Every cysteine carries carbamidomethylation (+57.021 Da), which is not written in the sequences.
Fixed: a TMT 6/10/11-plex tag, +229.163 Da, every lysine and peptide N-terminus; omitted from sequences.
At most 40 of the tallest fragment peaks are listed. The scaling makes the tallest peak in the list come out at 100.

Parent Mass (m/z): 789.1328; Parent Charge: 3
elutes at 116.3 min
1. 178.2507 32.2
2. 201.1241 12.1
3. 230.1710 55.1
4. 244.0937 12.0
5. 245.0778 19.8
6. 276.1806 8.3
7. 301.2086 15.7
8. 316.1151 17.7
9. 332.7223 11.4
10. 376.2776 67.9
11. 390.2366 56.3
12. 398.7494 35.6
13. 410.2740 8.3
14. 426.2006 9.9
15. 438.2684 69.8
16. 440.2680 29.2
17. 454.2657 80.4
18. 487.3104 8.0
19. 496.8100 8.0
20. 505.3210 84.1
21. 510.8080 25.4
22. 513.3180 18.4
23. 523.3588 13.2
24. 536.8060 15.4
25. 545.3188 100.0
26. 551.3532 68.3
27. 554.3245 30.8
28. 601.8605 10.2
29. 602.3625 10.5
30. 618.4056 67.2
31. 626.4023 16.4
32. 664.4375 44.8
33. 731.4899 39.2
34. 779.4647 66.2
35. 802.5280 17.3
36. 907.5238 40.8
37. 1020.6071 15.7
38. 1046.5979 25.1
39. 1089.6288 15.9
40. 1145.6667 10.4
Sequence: AHLIDQLSLVDEALIEK
ID confidence: 0.99
Matched intensity: 87% | Backbone bonds with an ion: 15 of 16
Ion assignments:
201.1241: int LS
230.1710: tag ion
244.0937: int DQ
245.0778: int DE
276.1806: b3 2+
301.2086: b1
316.1151: int DEA
332.7223: b4 2+
376.2776: y1
390.2366: b5 2+
410.2740: a2
438.2684: b2
454.2657: b6 2+
487.3104: y2-H2O
505.3210: y2
510.8080: b7 2+
523.3588: a3
545.3188: b8-H2O 2+
551.3532: b3
554.3245: b8 2+
601.8605: b9-H2O 2+
602.3625: b9-H2O 2+ isotope
618.4056: y3
664.4375: b4
731.4899: y4
779.4647: b5
802.5280: y5
907.5238: b6
1020.6071: b7
1046.5979: y7
1089.6288: b8-H2O
1145.6667: y8

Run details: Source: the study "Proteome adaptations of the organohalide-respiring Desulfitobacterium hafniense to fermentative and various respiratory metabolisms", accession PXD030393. Derived from Desulfitobacterium hafniense DCB-2. Sample details: strain: DCB-2; material: cells; extract: OFF-Gel peptide fraction; fraction: 02. Cleavage enzyme: trypsin. Tandem mass spectra were obtained on Orbitrap Fusion Lumos by means of HCD fragmentation.